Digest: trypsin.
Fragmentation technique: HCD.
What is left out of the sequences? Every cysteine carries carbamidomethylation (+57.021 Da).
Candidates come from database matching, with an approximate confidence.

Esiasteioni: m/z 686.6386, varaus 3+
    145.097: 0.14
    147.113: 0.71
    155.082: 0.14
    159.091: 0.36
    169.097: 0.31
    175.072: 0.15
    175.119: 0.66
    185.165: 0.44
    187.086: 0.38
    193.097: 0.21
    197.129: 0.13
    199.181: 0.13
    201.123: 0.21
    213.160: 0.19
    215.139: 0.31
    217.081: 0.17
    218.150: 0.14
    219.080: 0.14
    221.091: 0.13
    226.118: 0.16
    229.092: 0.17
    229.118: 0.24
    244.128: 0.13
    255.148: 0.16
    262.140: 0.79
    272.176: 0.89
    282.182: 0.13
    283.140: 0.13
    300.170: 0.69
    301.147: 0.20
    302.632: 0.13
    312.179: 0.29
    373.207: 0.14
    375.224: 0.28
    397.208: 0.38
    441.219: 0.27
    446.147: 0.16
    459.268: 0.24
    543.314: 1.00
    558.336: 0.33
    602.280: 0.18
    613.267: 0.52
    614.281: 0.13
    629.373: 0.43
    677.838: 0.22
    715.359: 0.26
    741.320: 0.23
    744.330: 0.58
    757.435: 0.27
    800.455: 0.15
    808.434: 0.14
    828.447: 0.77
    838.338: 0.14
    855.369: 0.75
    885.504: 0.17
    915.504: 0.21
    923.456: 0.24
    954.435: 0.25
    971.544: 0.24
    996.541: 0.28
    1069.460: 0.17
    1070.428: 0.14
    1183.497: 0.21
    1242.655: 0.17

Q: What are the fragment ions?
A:
- 175.12: y1+
- 312.18: y2+
- 441.22: y3+
- 613.27: y5+
- 741.32: y6+
- 855.37: y7+
- 954.44: y8+
- 1069.46: y9+
- 1183.50: y10+
- 300.17: b2+
- 838.34: y7-NH3+
- 272.18: a2+
- 159.09: W immonium

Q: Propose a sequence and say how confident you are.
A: LWLDMSENDVNQGDEHR
Reliability: 0.99
Probably co-isolated: DSNECLHTLTQQAVNVAR [z=3] - b4+ 446.15, y4+ 459.27, y5+ 558.34, y6+ 629.37, y7+ 757.44